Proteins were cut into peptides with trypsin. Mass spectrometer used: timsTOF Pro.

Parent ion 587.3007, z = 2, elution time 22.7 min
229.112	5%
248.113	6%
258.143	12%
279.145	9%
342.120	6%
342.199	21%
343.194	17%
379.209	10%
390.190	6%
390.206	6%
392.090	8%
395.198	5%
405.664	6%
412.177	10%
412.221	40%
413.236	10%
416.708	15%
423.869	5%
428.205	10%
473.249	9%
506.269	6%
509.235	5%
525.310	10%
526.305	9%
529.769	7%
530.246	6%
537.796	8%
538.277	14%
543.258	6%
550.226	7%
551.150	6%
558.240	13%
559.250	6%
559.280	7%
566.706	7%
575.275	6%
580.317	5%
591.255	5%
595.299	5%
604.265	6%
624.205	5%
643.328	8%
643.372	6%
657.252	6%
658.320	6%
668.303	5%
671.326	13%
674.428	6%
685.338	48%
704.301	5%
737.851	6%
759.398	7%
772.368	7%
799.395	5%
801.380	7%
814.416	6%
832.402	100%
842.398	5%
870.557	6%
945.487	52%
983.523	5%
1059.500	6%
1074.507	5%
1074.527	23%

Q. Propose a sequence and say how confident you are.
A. VELFC[Carbamidomethyl]IHQK (99%)

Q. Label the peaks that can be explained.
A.
m/z 258.143: y2-NH3
m/z 342.199: b3
m/z 395.198: y3-NH3
m/z 412.221: y3
m/z 416.708: y6 2+
m/z 473.249: y7 2+
m/z 525.310: y4
m/z 550.226: int. ELFC[Carbamidomethyl]
m/z 558.240: int. FC[Carbamidomethyl]IH
m/z 668.303: y5-NH3
m/z 685.338: y5
m/z 832.402: y6
m/z 945.487: y7
m/z 1074.527: y8

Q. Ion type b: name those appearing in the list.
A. b3.

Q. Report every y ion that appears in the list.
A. y3, y4, y5, y6, y7 and y8.

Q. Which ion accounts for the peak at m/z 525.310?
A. The ion y4 accounts for m/z 525.310: the last 4 residues (IHQK), charge 1+.

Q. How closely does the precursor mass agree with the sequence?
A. Theoretical m/z = 587.3079, thus error = -12.2 ppm.